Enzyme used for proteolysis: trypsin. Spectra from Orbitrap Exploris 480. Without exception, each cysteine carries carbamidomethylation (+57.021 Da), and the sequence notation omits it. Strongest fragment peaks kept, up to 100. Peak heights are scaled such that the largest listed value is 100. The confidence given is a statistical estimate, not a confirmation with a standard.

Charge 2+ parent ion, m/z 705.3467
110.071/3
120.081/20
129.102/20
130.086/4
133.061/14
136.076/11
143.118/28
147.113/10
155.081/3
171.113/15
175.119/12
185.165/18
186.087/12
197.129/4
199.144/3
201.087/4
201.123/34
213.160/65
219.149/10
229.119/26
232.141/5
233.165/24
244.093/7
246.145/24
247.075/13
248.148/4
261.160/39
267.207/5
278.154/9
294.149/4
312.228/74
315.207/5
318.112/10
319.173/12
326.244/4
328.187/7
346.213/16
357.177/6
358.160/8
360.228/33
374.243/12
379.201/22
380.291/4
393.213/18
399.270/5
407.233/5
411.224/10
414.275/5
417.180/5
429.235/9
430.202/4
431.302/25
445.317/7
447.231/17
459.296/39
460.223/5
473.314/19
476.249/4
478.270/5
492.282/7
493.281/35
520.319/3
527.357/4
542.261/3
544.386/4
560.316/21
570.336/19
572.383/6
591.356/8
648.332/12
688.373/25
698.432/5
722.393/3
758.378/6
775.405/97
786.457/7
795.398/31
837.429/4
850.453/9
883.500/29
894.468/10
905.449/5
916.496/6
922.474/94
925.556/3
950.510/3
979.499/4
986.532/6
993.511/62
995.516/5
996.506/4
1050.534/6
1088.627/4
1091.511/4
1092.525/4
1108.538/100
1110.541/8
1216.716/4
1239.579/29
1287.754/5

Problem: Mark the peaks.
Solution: y1 +R 175.119; y2 +G 232.141; y3 +S 319.173; y4 +Q 447.231; y5 +L 560.316; y6 +Q 688.373; y7 +S 775.405; y8 +F 922.474; y9 +A 993.511; y10 +D 1108.538; y11 +M 1239.579; b2 +GL 171.113; b4 +MD 417.180; b10 1091.511; y4-17 430.202; y7-17 758.378; y7-18^2 379.201; y8-17 905.449; a2 143.118; internal MDA 318.112; internal FSQL 476.249; imm(F) 120.081

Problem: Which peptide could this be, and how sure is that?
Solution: GLMDAFSQLQSGR
Match confidence: firm, 99%

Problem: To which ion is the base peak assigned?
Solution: The peak at m/z 1108.538 comes from y10, that is, the last 10 residues (DAFSQLQSGR), charge 1+.

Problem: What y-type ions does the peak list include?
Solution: y1, y2, y3, y4, y5, y6, y7, y8, y9, y10 and y11.